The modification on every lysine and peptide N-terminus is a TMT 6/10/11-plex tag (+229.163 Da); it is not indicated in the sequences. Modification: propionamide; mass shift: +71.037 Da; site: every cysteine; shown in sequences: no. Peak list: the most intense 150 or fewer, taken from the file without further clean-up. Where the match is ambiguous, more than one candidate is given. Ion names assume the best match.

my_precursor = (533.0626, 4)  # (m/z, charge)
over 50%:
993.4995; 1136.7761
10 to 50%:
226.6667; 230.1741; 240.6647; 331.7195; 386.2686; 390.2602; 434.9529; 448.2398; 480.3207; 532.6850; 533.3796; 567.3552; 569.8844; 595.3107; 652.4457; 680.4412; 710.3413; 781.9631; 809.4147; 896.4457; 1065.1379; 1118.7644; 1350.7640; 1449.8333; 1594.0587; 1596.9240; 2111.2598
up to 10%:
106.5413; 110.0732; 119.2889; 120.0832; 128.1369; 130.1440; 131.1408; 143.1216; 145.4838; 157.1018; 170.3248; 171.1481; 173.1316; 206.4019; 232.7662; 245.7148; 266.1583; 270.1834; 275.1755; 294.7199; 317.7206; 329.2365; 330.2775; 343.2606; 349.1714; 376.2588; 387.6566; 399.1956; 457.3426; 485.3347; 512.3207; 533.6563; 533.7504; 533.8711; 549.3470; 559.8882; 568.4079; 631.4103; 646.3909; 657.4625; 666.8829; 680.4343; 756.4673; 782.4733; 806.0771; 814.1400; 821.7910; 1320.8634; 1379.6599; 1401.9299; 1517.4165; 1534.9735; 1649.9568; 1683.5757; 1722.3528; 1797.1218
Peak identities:
y2 +CR 349.17
y3 +V 448.24
y4 +F 595.31
y5 +D 710.34
y6 +V 809.41
y7 +S 896.45
y8 +P 993.50
y9 +K 1350.76
y10 +V 1449.83
y11^2 +L 781.96
y12 +S 1649.96
b1 +L 343.26
b2 +H 480.32
b2^2 240.66
b3 +S 567.36
b4 +L 680.43
b5^2 +V 390.26
b6 +K 1136.78
b8 +PS 1320.86
b10 +VD 1534.97
b10^3 512.32
y9-H2O^2 666.88
b3-H2O 549.35
b3-H2O^2 275.18
b4-H2O^2 331.72
b6-H2O 1118.76
b6-H2O^2 559.89
b9-H2O 1401.93
a4 652.45
p^2 1065.14
int. PSVD 399.20
int. VK 457.34
int. SLVK 657.46
Imm-H 110.07
Imm-F 120.08
cleaved tag 230.17
tag reporter 128.14
tag reporter 130.14
tag reporter 131.14
Candidates:
  LHSLVKPSVDFVCR (almost certain, 99%)
Formula: C91[13C]8H163N23[15N]2O24S | Calculated mass: 2128.2233 Da | Error: -0.9 ppm | Cleavages seen: 12 of 13 | Protein match: Glutathione S-transferase LANCL1 (Lancl1, O89112) | Organism: Mus musculus

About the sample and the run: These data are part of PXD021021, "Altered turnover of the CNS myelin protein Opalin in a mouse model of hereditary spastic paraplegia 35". The origin of the sample is Mus musculus. Myelin purified from brain by sucrose gradient; acetone precipitation, DTT reduction, acrylamide alkylation, trypsin digestion, TMTsixplex labelling, OFFGEL fractionation (12 fractions), StageTip desalting; Easy-nLC C18 60 min gradient, Orbitrap Velos HCD top10. The sample: material: brain myelin; mixed conditions: wild type and FA2H knockout at 6, 13 and 17 months. The peptides result from digestion with trypsin. The spectra were recorded on LTQ Orbitrap Velos. Fragments with a clear isotope pattern were recalculated as singly charged ions.